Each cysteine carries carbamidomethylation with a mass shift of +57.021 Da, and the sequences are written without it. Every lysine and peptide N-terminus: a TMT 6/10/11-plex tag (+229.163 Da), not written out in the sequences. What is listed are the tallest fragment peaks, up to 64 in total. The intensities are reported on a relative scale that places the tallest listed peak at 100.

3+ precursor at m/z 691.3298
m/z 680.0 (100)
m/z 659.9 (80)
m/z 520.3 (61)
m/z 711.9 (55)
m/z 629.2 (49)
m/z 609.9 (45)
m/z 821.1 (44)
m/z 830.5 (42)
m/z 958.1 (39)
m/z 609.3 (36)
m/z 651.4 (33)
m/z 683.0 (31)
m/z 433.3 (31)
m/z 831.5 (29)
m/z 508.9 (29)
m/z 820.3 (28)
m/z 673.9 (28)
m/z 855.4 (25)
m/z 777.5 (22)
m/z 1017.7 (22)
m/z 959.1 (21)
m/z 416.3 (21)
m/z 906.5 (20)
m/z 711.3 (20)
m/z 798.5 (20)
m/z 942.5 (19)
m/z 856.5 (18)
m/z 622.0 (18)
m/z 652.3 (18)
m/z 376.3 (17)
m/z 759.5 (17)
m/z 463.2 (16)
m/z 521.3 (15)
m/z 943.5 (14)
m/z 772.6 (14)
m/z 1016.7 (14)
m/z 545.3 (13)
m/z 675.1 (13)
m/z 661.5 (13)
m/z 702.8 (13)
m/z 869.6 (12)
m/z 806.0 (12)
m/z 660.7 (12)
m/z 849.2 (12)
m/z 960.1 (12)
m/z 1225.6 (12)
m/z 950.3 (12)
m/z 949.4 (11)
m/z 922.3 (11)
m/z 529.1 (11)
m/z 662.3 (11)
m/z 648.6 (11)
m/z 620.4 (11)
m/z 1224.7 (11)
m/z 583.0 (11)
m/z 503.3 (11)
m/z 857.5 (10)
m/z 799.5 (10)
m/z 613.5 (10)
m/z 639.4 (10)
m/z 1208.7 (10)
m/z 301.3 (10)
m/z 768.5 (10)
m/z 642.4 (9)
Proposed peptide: ALSEEAWNSGFMGNSSR, 0.99
Monoisotopic mass: 2070.9632 Da | Explained intensity: 34% | Bond coverage: 10 of 16 | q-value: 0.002 | Species: Homo sapiens | Measured neutral mass: 2070.968 Da
Peak assignments: b1 301.3; y5-17 503.3; y5 520.3; y5 M+1 521.3; y10^2+ 529.1; b9^2+ 609.3; y11^2+ 622.0; y6 651.4; y6 M+1 652.3; b11^2+ 711.3; b5 759.5; y7 798.5; y7 M+1 799.5; y15-18^2+ 821.1; b6 830.5; b6 M+1 831.5; y8 855.4; y9 942.5; y9 M+1 943.5; b16^2+ 949.4; b7 1016.7; y11-17 1225.6

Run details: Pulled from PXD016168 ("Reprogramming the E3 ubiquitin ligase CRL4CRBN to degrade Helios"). The sample was obtained from Homo sapiens. The sample: run type: fraction series; strain: Jurkat; material: cells; health: T-cell acute lymphoblastic leukemia cell line; time: 4 hours; tmt channels: vehicle (DMSO) x3, ALV1 1 µM, ALV2 1 µM; fraction: 12. The peptides come from proteins digested with trypsin. The mass spectrometer used was Orbitrap Fusion Lumos, with CID as the fragmentation method. Fragments were measured at unit resolution, so match them within 0.5 m/z.